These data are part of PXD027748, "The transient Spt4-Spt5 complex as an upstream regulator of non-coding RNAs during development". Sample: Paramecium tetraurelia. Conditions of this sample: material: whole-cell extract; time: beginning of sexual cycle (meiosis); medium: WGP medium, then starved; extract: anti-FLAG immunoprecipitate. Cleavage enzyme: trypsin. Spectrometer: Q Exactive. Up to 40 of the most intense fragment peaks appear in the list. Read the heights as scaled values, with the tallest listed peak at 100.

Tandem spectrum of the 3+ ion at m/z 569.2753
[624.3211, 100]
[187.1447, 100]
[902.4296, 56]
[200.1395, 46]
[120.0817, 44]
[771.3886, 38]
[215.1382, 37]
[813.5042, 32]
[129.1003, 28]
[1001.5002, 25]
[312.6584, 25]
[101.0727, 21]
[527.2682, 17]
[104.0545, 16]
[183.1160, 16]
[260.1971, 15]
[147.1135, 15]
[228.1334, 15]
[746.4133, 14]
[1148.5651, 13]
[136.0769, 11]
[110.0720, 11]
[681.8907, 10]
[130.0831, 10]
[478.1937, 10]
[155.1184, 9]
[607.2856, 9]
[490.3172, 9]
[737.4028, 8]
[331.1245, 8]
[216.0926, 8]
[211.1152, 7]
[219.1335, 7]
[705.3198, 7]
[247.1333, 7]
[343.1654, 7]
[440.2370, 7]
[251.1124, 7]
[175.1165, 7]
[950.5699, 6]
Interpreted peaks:
y1 175.1165
y4 440.2370
y5 527.2682
y6 624.3211
y7 771.3886
y8 902.4296
y9 1001.5002
y10 1148.5651
b2 228.1334
b3 343.1654
b6 705.3198
a2 200.1395
internal DSQ 331.1245
internal DSQF 478.1937
Imm-M 104.0545
Imm-H 110.0720
Imm-F 120.0817
What it could be: {"NLDSQFVMFPSGHAR": "near certain"}
Mods: none
Formula: C75H112N22O22S
Calculated mass: 1704.8042 Da
Precursor error: -0.1 ppm
Intensity explained: 51%
Bonds covered: 10 of 14
Order taken from the database: N1-L2, S4-Q5, G12-A14